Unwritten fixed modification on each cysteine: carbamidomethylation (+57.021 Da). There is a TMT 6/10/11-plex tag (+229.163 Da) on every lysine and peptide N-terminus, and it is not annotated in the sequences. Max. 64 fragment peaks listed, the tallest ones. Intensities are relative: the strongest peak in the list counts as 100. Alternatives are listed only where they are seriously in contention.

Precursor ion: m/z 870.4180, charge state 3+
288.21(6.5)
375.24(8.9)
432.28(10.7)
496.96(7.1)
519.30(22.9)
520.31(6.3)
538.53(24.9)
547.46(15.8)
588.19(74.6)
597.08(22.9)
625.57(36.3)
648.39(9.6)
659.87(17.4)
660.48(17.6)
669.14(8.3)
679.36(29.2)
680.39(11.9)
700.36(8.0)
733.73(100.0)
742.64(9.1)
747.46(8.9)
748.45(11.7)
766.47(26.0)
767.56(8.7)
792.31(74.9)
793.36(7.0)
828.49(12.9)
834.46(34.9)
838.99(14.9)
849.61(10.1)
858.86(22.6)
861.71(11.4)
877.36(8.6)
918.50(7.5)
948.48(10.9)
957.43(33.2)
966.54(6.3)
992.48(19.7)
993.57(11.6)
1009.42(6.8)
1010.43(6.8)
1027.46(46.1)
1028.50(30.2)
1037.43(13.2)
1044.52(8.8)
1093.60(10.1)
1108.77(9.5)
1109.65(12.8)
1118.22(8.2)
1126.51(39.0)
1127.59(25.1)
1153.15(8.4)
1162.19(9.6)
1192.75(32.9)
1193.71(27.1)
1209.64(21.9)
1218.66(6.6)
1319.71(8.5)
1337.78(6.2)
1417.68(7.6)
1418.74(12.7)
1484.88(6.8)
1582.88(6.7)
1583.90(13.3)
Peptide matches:
- GPTYVNMTVGSFVCTSCSGSLR	99%
Calculated mass: 2608.2287 Da | Error: +1.3 ppm | Bonds covered: 16 of 21 | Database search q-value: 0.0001
Fragment annotation: 288.21 -> y_2, 375.24 -> y_3, 432.28 -> y_4, 496.96 -> b_7^2+, 519.30 -> y_5, 520.31 -> y_5 isotope, 547.46 -> b_8^2+, 597.08 -> b_9^2+, 625.57 -> b_10^2+, 648.39 -> b_4, 659.87 -> b_11-H2O^2+, 669.14 -> b_11^2+, 679.36 -> y_6, 680.39 -> y_6 isotope, 700.36 -> y_13-H2O^2+, 733.73 -> b_12-H2O^2+, 742.64 -> b_12^2+, 747.46 -> b_5, 748.45 -> y_7-H2O, 766.47 -> y_7, 767.56 -> y_7 isotope, 792.31 -> b_13^2+, 957.43 -> b_16-H2O^2+ or b_16-NH3^2+, 992.48 -> b_7, 993.57 -> b_7 isotope, 1009.42 -> y_9-H2O, 1027.46 -> y_9, 1028.50 -> y_9 isotope, 1093.60 -> b_8, 1118.22 -> b_19^2+, 1126.51 -> y_10, 1127.59 -> y_10 isotope, 1162.19 -> y_21^2+, 1192.75 -> b_9, 1193.71 -> b_9 isotope, 1319.71 -> b_11-NH3, 1417.68 -> y_13, 1582.88 -> b_13

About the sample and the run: Sample species: Homo sapiens. Sample conditions: run type: fraction series; strain: Jurkat; material: cells; health: T-cell acute lymphoblastic leukemia cell line; time: 4 hours; tmt channels: vehicle (DMSO) x3, ALV1 1 µM, ALV2 1 µM; fraction: 17. Peptides were generated by digestion with trypsin. These are CID spectra acquired on Orbitrap Fusion Lumos. Fragment m/z values are accurate only to about 0.5.